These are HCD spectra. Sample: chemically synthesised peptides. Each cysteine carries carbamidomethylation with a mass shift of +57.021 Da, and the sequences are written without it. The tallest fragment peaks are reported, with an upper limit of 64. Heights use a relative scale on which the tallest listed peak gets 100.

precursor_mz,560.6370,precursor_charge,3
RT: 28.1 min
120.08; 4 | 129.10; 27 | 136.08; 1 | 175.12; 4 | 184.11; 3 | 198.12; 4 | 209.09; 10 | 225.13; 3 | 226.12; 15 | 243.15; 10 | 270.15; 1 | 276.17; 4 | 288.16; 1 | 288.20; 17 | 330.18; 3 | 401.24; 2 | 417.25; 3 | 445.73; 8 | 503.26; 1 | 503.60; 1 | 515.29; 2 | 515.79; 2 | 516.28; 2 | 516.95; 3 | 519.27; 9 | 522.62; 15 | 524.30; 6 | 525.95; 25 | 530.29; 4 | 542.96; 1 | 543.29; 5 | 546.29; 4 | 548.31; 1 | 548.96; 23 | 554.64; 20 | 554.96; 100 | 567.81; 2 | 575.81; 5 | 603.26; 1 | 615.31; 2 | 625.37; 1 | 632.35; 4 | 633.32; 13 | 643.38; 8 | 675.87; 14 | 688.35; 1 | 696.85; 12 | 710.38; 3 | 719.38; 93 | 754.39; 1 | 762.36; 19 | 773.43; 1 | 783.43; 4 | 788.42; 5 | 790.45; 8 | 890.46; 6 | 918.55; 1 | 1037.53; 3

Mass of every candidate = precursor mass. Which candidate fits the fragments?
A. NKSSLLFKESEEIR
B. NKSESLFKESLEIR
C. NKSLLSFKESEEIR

Selected: A, NKSSLLFKESEEIR. Count of matched b and y ions: 24 for A, 9 for B and 21 for C.

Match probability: 99%
Fragment annotation:
120.08  imm. F
175.12  y1
225.13  b2-H2O
226.12  b2-NH3
243.15  b2
270.15  int SSL-H2O
276.17  int FK
288.16  int SSL
288.20  y2
330.18  b3
401.24  int SSLL
417.25  y3
445.73  y7²⁺
515.29  b9-H2O²⁺
515.79  b9-NH3²⁺
519.27  y8²⁺
522.62  y13³⁺
524.30  b9²⁺
530.29  b5
546.29  y4
554.64  precursor-H2O³⁺
554.96  precursor-NH3³⁺
567.81  b10²⁺
575.81  y9²⁺
615.31  y5-H2O
625.37  b6-H2O
632.35  y10²⁺
633.32  y5
643.38  b6
675.87  y11²⁺
688.35  b12-NH3²⁺
696.85  b12²⁺
710.38  y12-H2O²⁺
719.38  y12²⁺
762.36  y6
773.43  b7-NH3
783.43  y13²⁺
790.45  b7
890.46  y7
918.55  b8
1037.53  y8